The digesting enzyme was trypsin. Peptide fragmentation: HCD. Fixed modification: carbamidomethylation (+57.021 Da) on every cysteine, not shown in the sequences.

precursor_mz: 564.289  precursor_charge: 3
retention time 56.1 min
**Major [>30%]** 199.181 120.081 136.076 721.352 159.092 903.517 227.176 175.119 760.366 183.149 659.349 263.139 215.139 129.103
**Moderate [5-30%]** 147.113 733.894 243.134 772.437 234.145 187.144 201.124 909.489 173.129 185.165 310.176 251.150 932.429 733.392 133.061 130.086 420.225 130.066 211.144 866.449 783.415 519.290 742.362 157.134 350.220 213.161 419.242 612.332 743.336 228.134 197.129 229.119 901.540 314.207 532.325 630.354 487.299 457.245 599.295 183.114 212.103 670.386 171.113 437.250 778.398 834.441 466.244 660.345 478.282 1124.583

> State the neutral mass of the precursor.
Applying (m/z − 1.00728) × 3 yields 1689.845 Da.

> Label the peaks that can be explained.
147.113	y1 +K
234.145	y2 +S
420.225	y3 +W
519.290	y4 +V
721.352	y6 +SD
834.441	y7 +I
466.244	y8^2 +P
211.144	b2 +PL
760.366	b7
129.103	y1-H2O
130.086	y1-NH3
457.245	y8-H2O^2
743.336	b7-NH3
183.149	a2
136.076	immonium Y
159.092	immonium W

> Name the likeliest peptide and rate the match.
- PLYQGSNPISDVWSK (prob. 99%)

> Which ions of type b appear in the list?
b2 and b7.

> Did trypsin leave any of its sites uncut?
The peptide contains none.

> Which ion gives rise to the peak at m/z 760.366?
The peak at m/z 760.366 comes from b7, that is, the first 7 residues (PLYQGSN), charge 1+.

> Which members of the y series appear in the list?
y1, y2, y3, y4, y6, y7 and y8.